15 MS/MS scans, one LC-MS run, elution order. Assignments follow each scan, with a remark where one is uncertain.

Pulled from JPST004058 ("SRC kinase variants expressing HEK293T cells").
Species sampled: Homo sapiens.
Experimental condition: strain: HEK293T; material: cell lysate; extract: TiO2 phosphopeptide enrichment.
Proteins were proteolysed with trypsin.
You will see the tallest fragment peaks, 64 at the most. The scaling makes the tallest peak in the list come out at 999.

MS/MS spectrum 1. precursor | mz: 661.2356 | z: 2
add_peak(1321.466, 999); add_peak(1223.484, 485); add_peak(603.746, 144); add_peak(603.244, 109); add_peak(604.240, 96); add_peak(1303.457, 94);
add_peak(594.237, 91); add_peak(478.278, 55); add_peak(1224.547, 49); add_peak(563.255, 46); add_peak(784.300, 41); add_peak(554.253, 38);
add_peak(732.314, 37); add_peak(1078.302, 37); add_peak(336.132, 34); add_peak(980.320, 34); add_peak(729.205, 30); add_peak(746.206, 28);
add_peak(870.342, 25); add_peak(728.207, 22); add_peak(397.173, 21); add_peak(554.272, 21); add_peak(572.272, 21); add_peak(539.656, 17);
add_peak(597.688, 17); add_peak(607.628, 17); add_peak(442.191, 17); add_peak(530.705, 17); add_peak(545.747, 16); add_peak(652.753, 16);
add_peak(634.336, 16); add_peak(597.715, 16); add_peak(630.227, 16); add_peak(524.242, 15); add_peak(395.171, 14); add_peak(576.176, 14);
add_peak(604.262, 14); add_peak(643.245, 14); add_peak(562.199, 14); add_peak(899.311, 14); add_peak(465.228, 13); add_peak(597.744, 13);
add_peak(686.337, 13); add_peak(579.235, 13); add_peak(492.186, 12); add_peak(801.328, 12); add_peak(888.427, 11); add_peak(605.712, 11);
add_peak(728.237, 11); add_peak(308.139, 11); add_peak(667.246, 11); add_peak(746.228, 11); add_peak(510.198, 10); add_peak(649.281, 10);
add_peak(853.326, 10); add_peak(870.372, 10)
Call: [Gln->pyro-Glu]-QSHSS[Phospho]SS[Phospho]PHPK (60%) or [Gln->pyro-Glu]-QSHSS[Phospho]S[Phospho]SPHPK (20%)
Positional isomers that this scan does not fully resolve.
Explained peaks, taking the likeliest candidate: 308.139 a3, 336.132 b3, 478.278 y4, 492.186 b5-H3PO4, 539.656 b9^2, 562.199 y9^2, 605.712 y10^2, 634.336 y6-H3PO4, 732.314 y6, 746.206 b7-H3PO4, 801.328 y7-H3PO4, 899.311 y7, 980.320 b9-H3PO4, 1078.302 b9, 1321.466 prec

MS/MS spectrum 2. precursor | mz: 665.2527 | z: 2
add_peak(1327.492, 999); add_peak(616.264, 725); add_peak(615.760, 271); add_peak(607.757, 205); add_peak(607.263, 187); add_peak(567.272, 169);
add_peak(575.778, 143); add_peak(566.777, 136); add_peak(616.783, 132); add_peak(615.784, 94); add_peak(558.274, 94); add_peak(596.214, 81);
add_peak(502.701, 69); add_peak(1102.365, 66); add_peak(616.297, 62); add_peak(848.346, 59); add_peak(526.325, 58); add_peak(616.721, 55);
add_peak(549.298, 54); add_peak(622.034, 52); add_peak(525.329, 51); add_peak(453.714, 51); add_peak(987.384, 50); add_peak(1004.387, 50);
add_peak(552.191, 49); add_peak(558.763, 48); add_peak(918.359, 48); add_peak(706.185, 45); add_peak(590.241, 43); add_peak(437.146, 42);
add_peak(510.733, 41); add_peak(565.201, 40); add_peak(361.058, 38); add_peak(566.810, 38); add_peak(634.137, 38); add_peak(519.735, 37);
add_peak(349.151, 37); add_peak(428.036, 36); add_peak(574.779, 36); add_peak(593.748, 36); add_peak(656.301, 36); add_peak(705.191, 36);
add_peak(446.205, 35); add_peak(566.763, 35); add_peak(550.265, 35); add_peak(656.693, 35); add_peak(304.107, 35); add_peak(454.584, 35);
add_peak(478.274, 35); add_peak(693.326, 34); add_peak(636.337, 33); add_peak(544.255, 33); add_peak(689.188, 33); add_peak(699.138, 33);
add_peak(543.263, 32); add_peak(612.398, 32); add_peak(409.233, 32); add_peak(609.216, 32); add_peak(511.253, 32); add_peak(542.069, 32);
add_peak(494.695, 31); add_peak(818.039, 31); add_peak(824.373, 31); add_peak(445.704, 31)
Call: LNS[Phospho]SNSAS[Phospho]PHR (50%) or LNSS[Phospho]NSAS[Phospho]PHR (45%)
Positional isomers that this scan does not fully resolve.
Explained peaks, taking the likeliest candidate: 409.233 y3, 502.701 y9-H3PO4^2, 549.298 y5-H3PO4, 596.214 b5, 616.264 prec-H3PO4^2, 656.301 b7-H3PO4, 848.346 y7, 918.359 y8-NH3, 1004.387 y9-H3PO4, 1102.365 y9

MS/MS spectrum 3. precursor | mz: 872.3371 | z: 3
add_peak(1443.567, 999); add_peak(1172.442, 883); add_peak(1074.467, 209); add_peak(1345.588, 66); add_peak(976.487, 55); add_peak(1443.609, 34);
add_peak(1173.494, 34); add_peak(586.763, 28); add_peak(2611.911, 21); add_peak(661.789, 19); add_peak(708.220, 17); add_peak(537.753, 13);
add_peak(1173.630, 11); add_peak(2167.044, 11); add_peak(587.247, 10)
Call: not identified

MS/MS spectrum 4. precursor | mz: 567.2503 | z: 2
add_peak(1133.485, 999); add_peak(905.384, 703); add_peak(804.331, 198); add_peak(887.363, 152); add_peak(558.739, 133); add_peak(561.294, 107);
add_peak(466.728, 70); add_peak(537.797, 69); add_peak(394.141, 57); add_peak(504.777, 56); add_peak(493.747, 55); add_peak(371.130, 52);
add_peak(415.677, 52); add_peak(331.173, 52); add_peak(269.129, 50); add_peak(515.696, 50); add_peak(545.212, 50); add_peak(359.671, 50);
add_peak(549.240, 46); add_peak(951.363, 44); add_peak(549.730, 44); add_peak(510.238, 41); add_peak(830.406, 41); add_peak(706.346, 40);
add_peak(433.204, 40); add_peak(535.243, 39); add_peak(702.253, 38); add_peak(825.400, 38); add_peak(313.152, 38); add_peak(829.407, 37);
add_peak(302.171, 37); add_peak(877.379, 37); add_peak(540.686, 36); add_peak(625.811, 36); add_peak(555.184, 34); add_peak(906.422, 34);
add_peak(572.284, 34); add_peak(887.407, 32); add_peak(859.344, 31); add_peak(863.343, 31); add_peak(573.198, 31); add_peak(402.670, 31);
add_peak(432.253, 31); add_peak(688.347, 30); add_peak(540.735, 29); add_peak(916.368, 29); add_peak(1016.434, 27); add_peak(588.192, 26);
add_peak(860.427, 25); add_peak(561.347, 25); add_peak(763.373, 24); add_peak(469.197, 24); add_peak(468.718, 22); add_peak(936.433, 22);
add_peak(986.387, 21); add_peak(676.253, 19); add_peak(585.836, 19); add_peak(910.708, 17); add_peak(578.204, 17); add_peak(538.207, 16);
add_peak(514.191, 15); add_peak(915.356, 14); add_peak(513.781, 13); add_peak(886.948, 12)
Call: DLTY[Phospho]EREK (99%)
Theoretical neutral mass: 1132.4802 Da
Explained peaks: 302.171 a3, 402.670 y5^2, 432.253 y3, 555.184 b4-H2O, 558.739 prec-NH3^2, 561.294 y4, 573.198 b4, 804.331 y5, 887.363 y6-H2O, 905.384 y6, 1133.485 prec

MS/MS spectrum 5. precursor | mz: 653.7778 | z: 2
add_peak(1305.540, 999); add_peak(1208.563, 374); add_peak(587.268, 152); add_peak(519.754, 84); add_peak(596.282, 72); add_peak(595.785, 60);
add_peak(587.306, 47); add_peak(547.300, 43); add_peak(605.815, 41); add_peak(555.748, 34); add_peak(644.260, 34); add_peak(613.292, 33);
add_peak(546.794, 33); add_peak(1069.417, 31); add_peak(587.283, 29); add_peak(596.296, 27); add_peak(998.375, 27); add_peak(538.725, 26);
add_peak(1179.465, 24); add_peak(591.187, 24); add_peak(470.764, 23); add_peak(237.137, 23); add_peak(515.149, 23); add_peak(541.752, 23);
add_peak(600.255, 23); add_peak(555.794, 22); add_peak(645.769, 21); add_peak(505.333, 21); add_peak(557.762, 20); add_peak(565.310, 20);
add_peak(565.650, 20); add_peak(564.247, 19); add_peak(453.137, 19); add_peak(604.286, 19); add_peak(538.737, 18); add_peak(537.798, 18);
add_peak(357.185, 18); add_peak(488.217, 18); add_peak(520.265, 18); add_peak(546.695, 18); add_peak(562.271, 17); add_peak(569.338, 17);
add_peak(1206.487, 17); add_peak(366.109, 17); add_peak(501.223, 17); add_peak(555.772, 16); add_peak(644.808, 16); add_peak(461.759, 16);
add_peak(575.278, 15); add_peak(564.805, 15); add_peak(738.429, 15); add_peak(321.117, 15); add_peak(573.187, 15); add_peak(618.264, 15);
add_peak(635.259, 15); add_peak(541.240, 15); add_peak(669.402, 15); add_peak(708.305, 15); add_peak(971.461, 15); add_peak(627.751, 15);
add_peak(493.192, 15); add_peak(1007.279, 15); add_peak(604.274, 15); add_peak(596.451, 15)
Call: S[Phospho]TPSSS[Phospho]PSLRK (25%) or ST[Phospho]PSSS[Phospho]PSLRK (20%) or S[Phospho]TPSSSPS[Phospho]LRK (15%) or ST[Phospho]PSSSPS[Phospho]LRK (15%)
Positional isomers that this scan does not fully resolve.
Explained peaks, taking the likeliest candidate: 366.109 b3, 453.137 b4, 470.764 y9-H3PO4^2, 519.754 y9^2, 669.402 y6-H3PO4

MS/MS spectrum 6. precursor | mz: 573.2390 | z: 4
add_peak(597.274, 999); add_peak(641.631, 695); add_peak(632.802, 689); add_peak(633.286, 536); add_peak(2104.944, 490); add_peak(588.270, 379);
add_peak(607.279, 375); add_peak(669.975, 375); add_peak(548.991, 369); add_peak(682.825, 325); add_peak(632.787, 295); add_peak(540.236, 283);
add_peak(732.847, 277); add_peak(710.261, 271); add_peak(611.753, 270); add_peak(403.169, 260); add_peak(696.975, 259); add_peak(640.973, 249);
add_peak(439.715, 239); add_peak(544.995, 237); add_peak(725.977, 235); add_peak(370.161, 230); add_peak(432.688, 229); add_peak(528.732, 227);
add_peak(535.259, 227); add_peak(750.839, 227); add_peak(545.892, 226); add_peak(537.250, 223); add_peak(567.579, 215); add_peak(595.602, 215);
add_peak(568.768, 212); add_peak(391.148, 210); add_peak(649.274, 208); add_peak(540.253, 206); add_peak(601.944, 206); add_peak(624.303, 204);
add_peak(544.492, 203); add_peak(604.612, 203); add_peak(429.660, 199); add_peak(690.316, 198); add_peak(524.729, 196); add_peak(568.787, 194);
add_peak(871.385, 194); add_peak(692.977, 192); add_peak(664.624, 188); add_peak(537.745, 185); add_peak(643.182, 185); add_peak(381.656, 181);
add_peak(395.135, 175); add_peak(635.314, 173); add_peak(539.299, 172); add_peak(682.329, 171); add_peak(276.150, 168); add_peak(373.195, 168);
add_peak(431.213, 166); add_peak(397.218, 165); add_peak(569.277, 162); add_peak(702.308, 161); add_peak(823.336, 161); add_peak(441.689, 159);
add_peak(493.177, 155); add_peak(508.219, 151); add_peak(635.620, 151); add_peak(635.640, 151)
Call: DSSTMS[Phospho]HTVAGGGSGDHSHQVR (50%) or DS[Phospho]STMSHTVAGGGSGDHSHQVR (20%) or DSS[Phospho]TMSHTVAGGGSGDHSHQVR (10%) or DSST[Phospho]MSHTVAGGGSGDHSHQVR (10%)
Positional isomers that this scan does not fully resolve.
Explained peaks, taking the likeliest candidate: 373.195 y6-H2O^2, 391.148 b4, 439.715 y7^2, 528.732 b11-H3PO4^2, 539.299 y4, 540.253 y10^2, 568.768 y11^2, 588.270 y12-H2O^2, 597.274 y12^2, 632.787 y13^2, 682.329 y14^2, 732.847 y15^2

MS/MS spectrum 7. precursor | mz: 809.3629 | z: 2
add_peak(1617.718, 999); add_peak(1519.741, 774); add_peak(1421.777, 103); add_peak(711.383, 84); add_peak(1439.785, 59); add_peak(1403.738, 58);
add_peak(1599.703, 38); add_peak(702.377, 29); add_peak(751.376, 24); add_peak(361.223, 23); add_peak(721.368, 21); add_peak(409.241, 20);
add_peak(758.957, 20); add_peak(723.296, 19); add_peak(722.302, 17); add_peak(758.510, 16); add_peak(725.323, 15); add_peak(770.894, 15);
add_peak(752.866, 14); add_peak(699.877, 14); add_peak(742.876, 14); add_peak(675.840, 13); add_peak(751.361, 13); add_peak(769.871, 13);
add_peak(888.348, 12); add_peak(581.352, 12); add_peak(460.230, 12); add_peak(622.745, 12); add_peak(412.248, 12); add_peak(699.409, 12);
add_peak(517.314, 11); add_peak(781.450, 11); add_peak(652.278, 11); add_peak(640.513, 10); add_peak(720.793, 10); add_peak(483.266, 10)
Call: RLSS[Phospho]TSLAS[Phospho]GHSVR (10%) or RLS[Phospho]STSLAS[Phospho]GHSVR (10%) or RLSSTS[Phospho]LAS[Phospho]GHSVR (5%)
Positional isomers that this scan does not fully resolve.
Explained peaks, taking the likeliest candidate: 361.223 y3, 622.745 y11-NH3^2, 722.302 y6, 1617.718 prec

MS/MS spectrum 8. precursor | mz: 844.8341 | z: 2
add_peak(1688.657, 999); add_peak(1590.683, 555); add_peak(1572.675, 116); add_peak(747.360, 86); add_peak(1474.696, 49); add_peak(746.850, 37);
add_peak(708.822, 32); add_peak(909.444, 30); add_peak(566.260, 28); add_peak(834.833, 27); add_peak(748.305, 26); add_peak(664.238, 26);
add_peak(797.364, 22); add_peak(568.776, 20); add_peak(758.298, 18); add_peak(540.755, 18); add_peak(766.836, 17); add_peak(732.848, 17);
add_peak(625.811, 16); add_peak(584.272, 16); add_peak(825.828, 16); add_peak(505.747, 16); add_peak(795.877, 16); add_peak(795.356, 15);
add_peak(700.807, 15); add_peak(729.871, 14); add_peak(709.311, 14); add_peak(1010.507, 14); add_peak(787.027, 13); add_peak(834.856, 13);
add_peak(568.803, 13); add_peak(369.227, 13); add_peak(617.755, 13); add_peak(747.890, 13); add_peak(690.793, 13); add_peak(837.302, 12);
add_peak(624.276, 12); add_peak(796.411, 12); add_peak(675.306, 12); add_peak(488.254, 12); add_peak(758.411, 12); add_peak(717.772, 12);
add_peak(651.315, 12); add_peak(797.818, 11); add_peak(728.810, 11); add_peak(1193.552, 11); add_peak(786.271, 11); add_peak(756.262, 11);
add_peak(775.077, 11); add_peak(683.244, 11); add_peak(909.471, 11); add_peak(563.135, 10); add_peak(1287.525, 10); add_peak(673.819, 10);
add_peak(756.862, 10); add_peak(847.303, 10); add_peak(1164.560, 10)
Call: S[Phospho]SSLGS[Phospho]TPHEELER (40%) or SSS[Phospho]LGS[Phospho]TPHEELER (25%) or SS[Phospho]SLGS[Phospho]TPHEELER (15%)
Positional isomers that this scan does not fully resolve.
Explained peaks, taking the likeliest candidate: 505.747 y8^2, 568.776 y10-H3PO4^2, 617.755 y10^2, 708.822 y12-H2O^2, 709.311 y12-NH3^2, 795.356 y6-NH3, 909.444 y7, 1010.507 y8, 1287.525 b12-H3PO4, 1688.657 prec

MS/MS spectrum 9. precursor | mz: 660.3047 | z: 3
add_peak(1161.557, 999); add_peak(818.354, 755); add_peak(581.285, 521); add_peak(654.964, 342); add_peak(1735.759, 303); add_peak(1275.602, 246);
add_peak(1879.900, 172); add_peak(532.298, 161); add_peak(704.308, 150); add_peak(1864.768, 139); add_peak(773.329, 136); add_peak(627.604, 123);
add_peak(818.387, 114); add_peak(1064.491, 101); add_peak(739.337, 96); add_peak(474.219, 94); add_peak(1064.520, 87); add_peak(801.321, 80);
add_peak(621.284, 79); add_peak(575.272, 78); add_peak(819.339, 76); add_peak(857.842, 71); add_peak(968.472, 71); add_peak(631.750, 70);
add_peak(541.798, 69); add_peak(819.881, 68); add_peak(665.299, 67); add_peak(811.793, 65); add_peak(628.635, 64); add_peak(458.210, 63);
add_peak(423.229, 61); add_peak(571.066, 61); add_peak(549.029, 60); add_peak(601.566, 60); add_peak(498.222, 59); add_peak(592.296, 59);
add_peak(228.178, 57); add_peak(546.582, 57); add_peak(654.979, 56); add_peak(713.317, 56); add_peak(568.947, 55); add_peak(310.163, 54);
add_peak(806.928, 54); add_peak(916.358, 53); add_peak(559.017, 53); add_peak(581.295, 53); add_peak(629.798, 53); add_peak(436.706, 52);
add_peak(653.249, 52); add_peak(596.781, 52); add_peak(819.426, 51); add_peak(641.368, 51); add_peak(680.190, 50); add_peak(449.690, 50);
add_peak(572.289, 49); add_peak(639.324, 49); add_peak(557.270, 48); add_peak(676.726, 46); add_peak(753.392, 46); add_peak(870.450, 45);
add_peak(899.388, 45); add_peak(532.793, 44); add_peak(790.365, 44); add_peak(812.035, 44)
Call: KDTETENPPVENTLS[Phospho]PK (85%) or KDTETENPPVENT[Phospho]LSPK (5%)
Positional isomers that this scan does not fully resolve.
Theoretical neutral mass: 1977.8932 Da
Explained peaks, taking the likeliest candidate: 449.690 b8-NH3^2, 458.210 b8^2, 474.219 b4, 498.222 b9-NH3^2, 532.298 y10-H3PO4^2, 575.272 b5, 581.285 y10^2, 629.798 y11-NH3^2, 641.368 y6-H3PO4, 704.308 b6, 739.337 y6, 801.321 b7-NH3, 818.354 b7, 1064.491 y9, 1161.557 y10, 1275.602 y11, 1735.759 b15

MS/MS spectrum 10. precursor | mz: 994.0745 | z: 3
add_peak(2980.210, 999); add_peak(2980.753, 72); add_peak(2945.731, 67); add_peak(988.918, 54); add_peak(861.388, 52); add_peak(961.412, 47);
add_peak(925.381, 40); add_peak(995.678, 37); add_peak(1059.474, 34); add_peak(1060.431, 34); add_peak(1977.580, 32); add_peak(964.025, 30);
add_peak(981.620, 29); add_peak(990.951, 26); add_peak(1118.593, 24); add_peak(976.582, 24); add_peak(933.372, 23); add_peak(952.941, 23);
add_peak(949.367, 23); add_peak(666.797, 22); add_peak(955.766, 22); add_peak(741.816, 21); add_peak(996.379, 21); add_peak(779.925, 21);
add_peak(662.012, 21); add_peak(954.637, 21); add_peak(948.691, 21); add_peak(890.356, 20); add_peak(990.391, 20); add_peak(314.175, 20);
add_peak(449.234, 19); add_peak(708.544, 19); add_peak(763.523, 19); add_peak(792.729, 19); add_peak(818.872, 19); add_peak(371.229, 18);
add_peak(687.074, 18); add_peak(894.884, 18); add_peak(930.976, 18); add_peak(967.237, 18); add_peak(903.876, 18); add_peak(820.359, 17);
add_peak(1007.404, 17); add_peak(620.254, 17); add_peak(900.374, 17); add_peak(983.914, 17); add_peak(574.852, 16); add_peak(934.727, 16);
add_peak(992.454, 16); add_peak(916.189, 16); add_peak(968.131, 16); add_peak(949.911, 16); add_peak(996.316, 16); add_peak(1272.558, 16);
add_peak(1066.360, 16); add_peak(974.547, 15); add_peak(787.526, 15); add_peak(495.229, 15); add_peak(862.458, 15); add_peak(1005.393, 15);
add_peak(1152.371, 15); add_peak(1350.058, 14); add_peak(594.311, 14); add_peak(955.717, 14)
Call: ALEEGDGS[Phospho]VSGSS[Phospho]PRSDISQPASQDGMR (15%) or ALEEGDGS[Phospho]VSGSSPRS[Phospho]DISQPASQDGMR (10%) or ALEEGDGSVS[Phospho]GSS[Phospho]PRSDISQPASQDGMR (10%) or ALEEGDGS[Phospho]VSGS[Phospho]SPRSDISQPASQDGMR (5%)
Positional isomers that this scan does not fully resolve.
Explained peaks, taking the likeliest candidate: 314.175 b3, 495.229 y9^2, 861.388 y8, 903.876 b18-H3PO4^2, 949.911 y17^2, 961.412 prec-H3PO4^3, 996.379 b19^2, 1060.431 b20^2, 2980.210 prec

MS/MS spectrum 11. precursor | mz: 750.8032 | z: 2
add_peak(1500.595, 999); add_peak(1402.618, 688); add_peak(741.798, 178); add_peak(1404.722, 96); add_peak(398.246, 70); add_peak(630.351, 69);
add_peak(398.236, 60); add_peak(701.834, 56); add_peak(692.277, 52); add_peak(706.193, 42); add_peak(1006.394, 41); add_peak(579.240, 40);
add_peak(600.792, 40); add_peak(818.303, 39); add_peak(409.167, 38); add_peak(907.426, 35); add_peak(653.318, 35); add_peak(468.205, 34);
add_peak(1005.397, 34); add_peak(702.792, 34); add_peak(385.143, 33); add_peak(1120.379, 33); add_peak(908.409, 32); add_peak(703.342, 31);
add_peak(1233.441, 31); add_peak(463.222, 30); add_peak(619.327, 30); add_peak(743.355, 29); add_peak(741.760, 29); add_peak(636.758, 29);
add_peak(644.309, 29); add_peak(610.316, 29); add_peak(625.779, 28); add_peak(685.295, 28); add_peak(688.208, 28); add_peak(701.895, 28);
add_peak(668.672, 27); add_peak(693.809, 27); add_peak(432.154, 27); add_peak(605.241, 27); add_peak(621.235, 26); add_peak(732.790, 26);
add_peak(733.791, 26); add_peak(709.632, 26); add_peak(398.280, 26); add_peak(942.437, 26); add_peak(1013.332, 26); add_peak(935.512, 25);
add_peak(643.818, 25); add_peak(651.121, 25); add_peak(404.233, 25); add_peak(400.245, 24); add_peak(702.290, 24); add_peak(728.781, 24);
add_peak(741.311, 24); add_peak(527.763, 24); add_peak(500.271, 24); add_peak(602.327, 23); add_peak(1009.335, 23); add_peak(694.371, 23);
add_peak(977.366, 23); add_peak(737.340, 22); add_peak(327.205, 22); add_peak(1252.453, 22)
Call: HC[Carbamidomethyl]GLS[Phospho]LSST[Phospho]PPGK (40%) or HC[Carbamidomethyl]GLS[Phospho]LSS[Phospho]TPPGK (25%) or HC[Carbamidomethyl]GLSLS[Phospho]ST[Phospho]PPGK (15%) or HC[Carbamidomethyl]GLSLS[Phospho]S[Phospho]TPPGK (5%)
Positional isomers that this scan does not fully resolve.
Explained peaks, taking the likeliest candidate: 398.236 y4, 468.205 b4, 737.340 b7-H3PO4, 741.798 prec-H2O^2, 1005.397 b9-H3PO4, 1006.394 b9-H3PO4 isotope, 1500.595 prec

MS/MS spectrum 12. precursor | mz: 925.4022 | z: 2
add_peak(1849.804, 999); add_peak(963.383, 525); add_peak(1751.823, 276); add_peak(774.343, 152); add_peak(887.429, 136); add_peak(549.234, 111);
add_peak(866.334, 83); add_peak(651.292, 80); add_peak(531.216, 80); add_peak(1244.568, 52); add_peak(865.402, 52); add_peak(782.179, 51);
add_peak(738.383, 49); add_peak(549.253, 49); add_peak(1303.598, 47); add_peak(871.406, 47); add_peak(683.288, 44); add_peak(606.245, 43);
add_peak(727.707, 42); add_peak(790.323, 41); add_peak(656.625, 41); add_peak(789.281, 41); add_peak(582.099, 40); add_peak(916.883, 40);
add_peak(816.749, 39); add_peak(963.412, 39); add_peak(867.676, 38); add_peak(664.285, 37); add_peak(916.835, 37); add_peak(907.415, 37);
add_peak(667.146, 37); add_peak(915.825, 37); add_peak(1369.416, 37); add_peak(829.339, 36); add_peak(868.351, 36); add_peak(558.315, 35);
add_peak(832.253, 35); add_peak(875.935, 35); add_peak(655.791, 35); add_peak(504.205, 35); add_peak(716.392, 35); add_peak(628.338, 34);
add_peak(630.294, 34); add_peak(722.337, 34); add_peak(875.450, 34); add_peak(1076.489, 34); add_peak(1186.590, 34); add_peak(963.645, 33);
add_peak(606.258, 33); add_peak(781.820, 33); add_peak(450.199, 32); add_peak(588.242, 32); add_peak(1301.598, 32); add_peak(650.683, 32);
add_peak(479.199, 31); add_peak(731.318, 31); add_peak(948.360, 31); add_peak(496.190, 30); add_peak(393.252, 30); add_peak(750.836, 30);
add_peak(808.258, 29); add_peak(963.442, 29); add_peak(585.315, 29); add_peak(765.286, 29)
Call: FSDQAGPAIPTSNSYS[Phospho]K (25%) or FSDQAGPAIPTSNS[Phospho]YSK (25%) or FSDQAGPAIPTSNSY[Phospho]SK (20%) or FSDQAGPAIPTS[Phospho]NSYSK (15%)
Positional isomers that this scan does not fully resolve.
Explained peaks, taking the likeliest candidate: 531.216 b5-H2O, 549.234 b5, 588.242 b6-H2O, 606.258 b6, 651.292 y12^2, 750.836 y14^2, 765.286 y6, 774.343 b8, 865.402 y8-H3PO4, 866.334 y7, 887.429 b9, 916.883 prec-NH3^2, 963.383 y8, 1076.489 y9, 1244.568 y11, 1301.598 y12, 1849.804 prec

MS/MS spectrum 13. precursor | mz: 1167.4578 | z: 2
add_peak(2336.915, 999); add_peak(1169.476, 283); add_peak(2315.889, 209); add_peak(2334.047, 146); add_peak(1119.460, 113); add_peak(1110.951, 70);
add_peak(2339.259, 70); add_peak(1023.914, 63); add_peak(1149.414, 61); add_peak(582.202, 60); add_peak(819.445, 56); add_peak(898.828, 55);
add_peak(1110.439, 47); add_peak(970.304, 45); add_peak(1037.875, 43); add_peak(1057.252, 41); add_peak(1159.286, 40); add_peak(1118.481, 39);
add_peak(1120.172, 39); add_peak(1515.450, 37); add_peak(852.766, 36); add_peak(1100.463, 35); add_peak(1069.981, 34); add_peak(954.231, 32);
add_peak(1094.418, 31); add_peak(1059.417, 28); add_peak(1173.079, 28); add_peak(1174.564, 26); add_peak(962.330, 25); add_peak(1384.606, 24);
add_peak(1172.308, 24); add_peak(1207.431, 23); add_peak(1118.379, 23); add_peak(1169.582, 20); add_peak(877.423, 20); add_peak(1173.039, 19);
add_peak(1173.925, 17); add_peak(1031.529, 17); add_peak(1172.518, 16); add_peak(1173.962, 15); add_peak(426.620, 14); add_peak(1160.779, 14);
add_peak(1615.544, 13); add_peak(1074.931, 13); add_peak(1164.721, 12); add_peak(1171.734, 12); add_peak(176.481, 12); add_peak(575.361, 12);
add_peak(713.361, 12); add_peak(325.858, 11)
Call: DTY[Phospho]SDRSGSSS[Phospho]PDSEITELK (20%) or DTY[Phospho]SDRSGSS[Phospho]SPDSEITELK (15%) or DTYSDRS[Phospho]GSS[Phospho]SPDSEITELK (10%) or DTY[Phospho]SDRSGS[Phospho]SSPDSEITELK (10%)
Positional isomers that this scan does not fully resolve.
Explained peaks, taking the likeliest candidate: 819.445 y7, 962.330 b8, 1031.529 y9, 1037.875 b18^2, 1059.417 y18^2, 1094.418 b19^2, 1118.379 b10-H2O, 1118.481 prec-H3PO4^2, 1515.450 b13

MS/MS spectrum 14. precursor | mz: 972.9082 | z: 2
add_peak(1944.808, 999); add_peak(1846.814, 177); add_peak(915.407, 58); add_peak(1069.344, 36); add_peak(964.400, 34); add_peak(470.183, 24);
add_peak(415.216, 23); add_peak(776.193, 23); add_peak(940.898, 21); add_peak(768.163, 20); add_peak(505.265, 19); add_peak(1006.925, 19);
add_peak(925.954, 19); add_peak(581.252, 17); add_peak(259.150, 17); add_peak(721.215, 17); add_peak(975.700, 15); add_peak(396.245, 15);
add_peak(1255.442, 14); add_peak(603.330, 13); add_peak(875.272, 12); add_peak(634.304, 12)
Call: RGS[Phospho]ISS[Phospho]M[Oxidation]SSVSSVLDEK (15%) or RGS[Phospho]ISSM[Oxidation]SS[Phospho]VSSVLDEK (15%) or RGS[Phospho]ISSM[Oxidation]S[Phospho]SVSSVLDEK (10%) or RGSIS[Phospho]S[Phospho]M[Oxidation]SSVSSVLDEK (10%)
Positional isomers that this scan does not fully resolve.
Explained peaks, taking the likeliest candidate: 581.252 b5, 603.330 y5, 964.400 prec-NH3^2, 1069.344 b9, 1255.442 b11, 1944.808 prec

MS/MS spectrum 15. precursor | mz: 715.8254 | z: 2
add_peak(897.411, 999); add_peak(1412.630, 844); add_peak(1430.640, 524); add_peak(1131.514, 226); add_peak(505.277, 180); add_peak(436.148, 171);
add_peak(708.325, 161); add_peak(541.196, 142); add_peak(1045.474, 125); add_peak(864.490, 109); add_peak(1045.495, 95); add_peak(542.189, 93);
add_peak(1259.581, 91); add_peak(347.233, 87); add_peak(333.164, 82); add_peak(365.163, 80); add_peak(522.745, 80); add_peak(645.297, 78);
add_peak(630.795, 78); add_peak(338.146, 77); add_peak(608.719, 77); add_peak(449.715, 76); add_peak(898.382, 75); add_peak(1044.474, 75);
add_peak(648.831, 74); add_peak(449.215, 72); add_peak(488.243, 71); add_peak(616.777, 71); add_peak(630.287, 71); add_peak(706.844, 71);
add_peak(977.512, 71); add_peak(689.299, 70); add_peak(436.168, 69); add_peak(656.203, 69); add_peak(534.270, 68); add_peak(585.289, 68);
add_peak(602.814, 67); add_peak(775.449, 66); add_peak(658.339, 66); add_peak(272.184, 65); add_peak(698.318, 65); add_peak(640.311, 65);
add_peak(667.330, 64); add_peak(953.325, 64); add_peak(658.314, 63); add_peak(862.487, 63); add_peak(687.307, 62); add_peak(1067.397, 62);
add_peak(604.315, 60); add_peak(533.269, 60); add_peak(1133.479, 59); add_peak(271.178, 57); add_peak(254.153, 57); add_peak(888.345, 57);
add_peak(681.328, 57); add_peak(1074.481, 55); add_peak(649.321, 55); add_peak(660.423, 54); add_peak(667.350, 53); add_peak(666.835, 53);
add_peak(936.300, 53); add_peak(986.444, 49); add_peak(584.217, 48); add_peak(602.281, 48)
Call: QAS[Phospho]SDSDSILSLK (45%) or QASS[Phospho]DSDSILSLK (45%)
Positional isomers that this scan does not fully resolve.
Explained peaks, taking the likeliest candidate: 347.233 y3, 602.814 y12-H3PO4^2, 656.203 b6, 660.423 y6, 666.835 prec-H3PO4^2, 775.449 y7, 862.487 y8, 953.325 b9-H2O, 977.512 y9, 986.444 b10-H3PO4, 1067.397 b10-NH3, 1430.640 prec